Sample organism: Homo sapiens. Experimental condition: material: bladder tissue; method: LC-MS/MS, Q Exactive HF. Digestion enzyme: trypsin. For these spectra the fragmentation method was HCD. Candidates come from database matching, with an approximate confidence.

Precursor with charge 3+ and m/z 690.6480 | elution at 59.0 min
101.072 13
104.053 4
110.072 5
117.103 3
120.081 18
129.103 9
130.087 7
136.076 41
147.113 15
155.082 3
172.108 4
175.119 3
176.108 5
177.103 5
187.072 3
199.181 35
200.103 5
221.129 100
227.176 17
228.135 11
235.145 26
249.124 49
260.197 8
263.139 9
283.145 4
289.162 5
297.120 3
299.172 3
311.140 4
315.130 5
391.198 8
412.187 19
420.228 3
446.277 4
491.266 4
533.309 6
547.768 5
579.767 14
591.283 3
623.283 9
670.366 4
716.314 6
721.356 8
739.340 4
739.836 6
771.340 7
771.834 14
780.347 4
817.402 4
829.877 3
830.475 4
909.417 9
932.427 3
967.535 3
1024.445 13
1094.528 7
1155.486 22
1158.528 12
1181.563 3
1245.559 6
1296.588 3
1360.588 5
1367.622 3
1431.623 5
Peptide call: TFYVQADSPEDM[Oxidation]HSWIK
Est. probability: 0.99
Mods: oxidation on M12; Molecular formula: C93H132N22O30S; Backbone bonds with an ion: 14 of 16; Protein: Pleckstrin homology domain-containing family A member 2 (PLEKHA2, Q9HB19); Residues: 275-291; Taxon: Homo sapiens
Assignments: 221.129 a2 | 249.124 b2 | 136.076 Imm-Y | 235.145 int YV-CO | 412.187 b3 | 120.081 Imm-F | 147.113 y1 | 579.767 y9 2+ | 771.834 y13-NH3 2+ | 101.072 Imm-Q | 1158.528 y9 | 228.135 int VQ | 129.103 y1-H2O | 263.139 int YV | 623.283 y10 2+ | 260.197 y2 | 391.198 int YVQ | 130.087 y1-NH3 | 771.340 y13-H2O 2+ | 1094.528 y9-CH4SO | 533.309 y4 | 716.314 y12 2+ | 1245.559 y10 | 1431.623 y12 | 110.072 Imm-H | 547.768 y9-CH4SO 2+ | 200.103 int QA | 315.130 int QAD | 1360.588 y11 | 446.277 y3 | 104.053 Imm-M | 283.145 int FY-CO | 817.402 y6 | 780.347 y13 2+ | 172.108 int QA-CO | 670.366 y5 | 311.140 int FY | 932.427 y7 | 1367.622 y12-CH4SO | 299.172 int VQA | 591.283 y10-CH4SO 2+ | 829.877 y14 2+ | 187.072 int AD | 1181.563 y10-CH4SO | 1296.588 y11-CH4SO